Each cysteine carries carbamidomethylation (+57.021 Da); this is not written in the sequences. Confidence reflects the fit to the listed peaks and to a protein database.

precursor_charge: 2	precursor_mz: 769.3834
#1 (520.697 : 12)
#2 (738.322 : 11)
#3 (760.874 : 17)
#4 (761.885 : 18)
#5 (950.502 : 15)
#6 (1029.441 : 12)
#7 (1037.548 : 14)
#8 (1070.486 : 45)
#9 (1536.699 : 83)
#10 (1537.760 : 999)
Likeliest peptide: KEQDSFASAAQSLR, probability 60%; alternatively another sequence or form, probability 40%
Annotated peaks: 760.874 = precursor-17^2; 950.502 = y(9); 1037.548 = y(10); 1537.760 = precursor

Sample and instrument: The sample is from Caulobacter vibrioides NA1000. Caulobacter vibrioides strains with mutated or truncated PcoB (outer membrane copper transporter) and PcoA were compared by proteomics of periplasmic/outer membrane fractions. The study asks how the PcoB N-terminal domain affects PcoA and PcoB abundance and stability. Digested with trypsin. Mass spectrometer: timsTOF Pro.